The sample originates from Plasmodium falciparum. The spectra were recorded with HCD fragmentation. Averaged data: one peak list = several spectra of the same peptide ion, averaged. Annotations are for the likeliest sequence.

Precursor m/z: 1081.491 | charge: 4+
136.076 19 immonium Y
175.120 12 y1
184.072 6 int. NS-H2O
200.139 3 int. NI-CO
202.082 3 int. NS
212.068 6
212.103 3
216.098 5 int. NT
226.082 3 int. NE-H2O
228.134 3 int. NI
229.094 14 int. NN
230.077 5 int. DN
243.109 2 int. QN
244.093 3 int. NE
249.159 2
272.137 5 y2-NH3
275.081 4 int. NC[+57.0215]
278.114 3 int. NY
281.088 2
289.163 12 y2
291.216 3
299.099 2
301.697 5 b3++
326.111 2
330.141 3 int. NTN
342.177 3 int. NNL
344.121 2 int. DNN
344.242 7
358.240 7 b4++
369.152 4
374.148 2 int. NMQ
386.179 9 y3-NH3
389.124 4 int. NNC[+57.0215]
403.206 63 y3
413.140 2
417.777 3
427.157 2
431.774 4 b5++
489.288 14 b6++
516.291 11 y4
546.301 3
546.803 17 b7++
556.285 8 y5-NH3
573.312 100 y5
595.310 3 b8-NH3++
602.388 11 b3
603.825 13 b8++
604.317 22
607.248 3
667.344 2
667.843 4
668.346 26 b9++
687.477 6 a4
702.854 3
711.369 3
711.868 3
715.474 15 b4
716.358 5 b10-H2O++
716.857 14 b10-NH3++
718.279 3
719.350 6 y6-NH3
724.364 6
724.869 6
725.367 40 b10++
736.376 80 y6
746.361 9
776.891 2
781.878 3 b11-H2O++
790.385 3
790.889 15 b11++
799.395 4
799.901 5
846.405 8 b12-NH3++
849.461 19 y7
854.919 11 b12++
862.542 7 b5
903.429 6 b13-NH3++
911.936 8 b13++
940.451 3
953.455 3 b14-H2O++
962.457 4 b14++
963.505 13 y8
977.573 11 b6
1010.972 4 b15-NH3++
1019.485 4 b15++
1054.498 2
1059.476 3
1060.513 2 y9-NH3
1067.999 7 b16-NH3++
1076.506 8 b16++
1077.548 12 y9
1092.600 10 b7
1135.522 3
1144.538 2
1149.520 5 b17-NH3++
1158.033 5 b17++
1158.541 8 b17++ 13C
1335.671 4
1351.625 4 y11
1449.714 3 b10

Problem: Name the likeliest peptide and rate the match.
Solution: {"[+144.1021]-K[+144.1021]ANIFDDNENMQNTNNYIDNNSNNC[+57.0215]NNLYGINNR": "99%"}

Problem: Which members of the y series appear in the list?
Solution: y1, y2, y3, y4, y5, y6, y7, y8, y9 and y11.

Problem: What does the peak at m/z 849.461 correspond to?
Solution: m/z: 849.461 | Ion: y7 | Description: the last 7 residues (LYGINNR), charge 1+

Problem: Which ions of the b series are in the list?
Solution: b3, b4, b5, b6, b7, b8, b9, b10, b11, b12, b13, b14, b15, b16 and b17.